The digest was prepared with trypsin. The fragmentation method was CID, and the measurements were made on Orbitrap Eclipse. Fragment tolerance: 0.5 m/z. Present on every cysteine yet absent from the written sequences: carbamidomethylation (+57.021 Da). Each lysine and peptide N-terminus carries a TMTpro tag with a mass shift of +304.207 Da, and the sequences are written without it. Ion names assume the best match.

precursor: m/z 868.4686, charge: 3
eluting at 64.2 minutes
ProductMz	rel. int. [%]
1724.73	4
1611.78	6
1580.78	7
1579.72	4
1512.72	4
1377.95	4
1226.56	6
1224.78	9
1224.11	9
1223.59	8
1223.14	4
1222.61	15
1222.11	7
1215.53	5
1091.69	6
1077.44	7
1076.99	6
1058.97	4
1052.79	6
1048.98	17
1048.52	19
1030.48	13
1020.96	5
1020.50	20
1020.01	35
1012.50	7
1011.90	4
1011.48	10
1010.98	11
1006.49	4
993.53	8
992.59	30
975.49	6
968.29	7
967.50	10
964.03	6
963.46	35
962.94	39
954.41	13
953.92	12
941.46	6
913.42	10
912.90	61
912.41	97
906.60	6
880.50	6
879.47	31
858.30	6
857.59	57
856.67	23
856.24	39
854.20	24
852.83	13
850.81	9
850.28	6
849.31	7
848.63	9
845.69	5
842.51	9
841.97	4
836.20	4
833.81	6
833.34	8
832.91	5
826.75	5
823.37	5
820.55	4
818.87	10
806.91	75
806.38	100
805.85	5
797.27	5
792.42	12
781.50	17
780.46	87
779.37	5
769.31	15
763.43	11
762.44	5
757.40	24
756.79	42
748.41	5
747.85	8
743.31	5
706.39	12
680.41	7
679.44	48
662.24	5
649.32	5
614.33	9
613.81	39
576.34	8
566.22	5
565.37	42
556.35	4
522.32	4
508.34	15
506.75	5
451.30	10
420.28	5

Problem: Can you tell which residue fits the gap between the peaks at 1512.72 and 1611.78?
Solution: Observed difference: 99.06. Matching residue: valine (V). Residue mass: 99.07.

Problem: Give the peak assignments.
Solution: y1 451.30, y2 508.34, y3 565.37, y4 679.44, y5 780.46, y6 879.47, y7 992.59, y8 1091.69, y11 1377.95, b2 576.34, b6²⁺ 506.75, b7²⁺ 556.35, b8 1226.56, b8²⁺ 613.81, b9²⁺ 649.32, b11 1512.72, b11²⁺ 756.79, b12 1611.78, b12²⁺ 806.38, b14²⁺ 912.41, b15²⁺ 962.94, b16²⁺ 1020.01, b17²⁺ 1048.52, b18²⁺ 1076.99, y5-H2O 762.44, y5-NH3 763.43, b11-H2O²⁺ 747.85, b13-H2O²⁺ 854.20, b15-H2O²⁺ 953.92, b16-H2O²⁺ 1010.98, y3+i 566.22, y5+i 781.50, y6+i 880.50, y7+i 993.53

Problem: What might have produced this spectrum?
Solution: {"RDSGYEVDASQVLVTNGGK": 0.99}

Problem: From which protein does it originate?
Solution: Aminotransferase (KY5_4777c, A0A291QEE0), residues 104 to 122.

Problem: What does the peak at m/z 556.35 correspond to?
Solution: mz=556.35; ion=b7²⁺; description=the first 7 residues (RDSGYEV), charge 2+

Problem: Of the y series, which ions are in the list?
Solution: y1, y2, y3, y4, y5, y6, y7, y8 and y11.